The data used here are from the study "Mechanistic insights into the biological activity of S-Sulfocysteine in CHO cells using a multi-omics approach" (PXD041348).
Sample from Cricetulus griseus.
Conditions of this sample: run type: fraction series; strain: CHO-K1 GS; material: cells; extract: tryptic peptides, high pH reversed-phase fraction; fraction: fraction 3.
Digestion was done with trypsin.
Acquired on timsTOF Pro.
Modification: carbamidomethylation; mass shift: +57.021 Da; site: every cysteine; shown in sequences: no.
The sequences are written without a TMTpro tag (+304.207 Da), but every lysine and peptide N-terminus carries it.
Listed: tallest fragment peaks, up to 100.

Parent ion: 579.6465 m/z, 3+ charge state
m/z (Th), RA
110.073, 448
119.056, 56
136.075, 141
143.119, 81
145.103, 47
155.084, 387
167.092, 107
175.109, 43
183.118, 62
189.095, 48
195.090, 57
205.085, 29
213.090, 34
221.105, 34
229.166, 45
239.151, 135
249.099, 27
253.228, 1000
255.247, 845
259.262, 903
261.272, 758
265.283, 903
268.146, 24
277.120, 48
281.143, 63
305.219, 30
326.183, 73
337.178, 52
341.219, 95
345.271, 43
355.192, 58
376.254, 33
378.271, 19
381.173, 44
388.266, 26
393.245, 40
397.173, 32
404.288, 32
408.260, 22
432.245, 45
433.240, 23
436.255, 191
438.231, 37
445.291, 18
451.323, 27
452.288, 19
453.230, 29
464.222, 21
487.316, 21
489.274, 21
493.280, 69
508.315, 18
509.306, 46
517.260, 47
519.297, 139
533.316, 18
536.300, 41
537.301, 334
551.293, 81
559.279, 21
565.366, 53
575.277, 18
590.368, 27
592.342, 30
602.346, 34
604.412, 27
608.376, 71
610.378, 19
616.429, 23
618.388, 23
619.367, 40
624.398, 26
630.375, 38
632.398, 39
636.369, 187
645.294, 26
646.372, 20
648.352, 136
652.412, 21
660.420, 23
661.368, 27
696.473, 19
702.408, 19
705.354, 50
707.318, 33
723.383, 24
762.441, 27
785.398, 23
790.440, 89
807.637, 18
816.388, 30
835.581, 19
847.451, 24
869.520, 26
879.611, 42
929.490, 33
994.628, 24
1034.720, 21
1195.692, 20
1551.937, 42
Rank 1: MTVPGLEGPPQHGL
Confidence: 0.99
Alternatives: none found
Chemical formula: C71[13C]7H126N18[15N]2O22S; Explained intensity: 20%; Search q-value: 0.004; Observed mass: 1735.918 Da
Fragment assignments:
110.073,imm(H)
326.183,y3
408.260,a1
436.255,b1
509.306,a2
519.297,b2-H2O
537.301,b2
551.293,y5
608.376,a3
636.369,b3
648.352,y6
705.354,y7
790.440,b5
816.388,y8-H2O
929.490,y9-H2O